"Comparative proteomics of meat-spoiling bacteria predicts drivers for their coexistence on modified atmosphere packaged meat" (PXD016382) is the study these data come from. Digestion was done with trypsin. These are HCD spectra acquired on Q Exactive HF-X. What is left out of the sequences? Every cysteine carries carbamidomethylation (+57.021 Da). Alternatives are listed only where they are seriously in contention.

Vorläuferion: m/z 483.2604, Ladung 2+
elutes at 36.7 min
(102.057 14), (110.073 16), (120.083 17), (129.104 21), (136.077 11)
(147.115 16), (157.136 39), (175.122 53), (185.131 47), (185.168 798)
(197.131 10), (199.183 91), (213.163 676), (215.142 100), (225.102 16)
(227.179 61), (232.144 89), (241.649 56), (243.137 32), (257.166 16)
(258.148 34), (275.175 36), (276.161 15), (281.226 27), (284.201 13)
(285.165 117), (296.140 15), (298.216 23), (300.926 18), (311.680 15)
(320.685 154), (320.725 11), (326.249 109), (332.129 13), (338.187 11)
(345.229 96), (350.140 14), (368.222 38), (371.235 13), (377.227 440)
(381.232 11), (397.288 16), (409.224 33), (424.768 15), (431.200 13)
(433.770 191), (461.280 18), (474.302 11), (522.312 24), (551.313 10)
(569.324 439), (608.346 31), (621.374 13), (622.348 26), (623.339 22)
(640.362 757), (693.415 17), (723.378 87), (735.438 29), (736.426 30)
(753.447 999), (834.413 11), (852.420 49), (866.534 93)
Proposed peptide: LEDFSVQK
ID confidence: fairly high, 90%
Could also be: n/a
Molecular formula: C43H68N10O15 | Cleavages seen: 6 of 7 | Measured neutral mass: 964.506 Da
What each peak is: 147.12 y1, 275.18 y2, 461.28 y4, 608.35 y5, 723.38 y6, 852.42 y7, 243.14 b2, 129.10 y1-18, 257.17 y2-18, 258.15 y2-17, 834.41 y7-18, 215.14 a2, 102.06 imm E, 120.08 imm F